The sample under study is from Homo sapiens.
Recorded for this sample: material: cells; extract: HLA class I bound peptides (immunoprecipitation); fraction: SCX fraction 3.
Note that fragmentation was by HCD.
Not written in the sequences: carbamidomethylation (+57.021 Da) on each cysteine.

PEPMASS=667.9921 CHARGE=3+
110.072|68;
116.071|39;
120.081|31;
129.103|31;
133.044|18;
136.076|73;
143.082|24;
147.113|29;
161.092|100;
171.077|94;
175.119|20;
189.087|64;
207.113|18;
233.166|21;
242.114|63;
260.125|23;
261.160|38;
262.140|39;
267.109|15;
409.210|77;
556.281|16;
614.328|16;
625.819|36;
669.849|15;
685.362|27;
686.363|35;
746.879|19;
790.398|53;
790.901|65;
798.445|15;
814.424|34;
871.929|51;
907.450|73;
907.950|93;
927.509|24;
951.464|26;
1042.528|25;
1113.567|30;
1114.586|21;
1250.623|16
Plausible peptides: {"TSAYSLEHADLGAGYYRK": "99%"}
Modified residues: none | Share of listed intensity explained: 71% | Protein match: Signal-induced proliferation-associated protein 1 (SIPA1, Q96FS4) | Position in protein: 204-221 | Organism: Homo sapiens | Observed mass: 2000.954 Da
Peak annotations: 110.072 immonium H, 129.103 y1-H2O, 136.076 immonium Y, 147.113 y1, 161.092 a2, 171.077 b2-H2O, 189.087 b2, 242.114 b3-H2O, 260.125 b3, 267.109 int(EH), 625.819 y11 2+, 686.363 y5, 746.879 y13 2+, 790.398 y14 2+, 790.901 y14 2+ isotope, 814.424 y7, 871.929 y15 2+, 907.450 y16 2+, 907.950 y16 2+ isotope, 927.509 y8, 1042.528 y9, 1113.567 y10, 1250.623 y11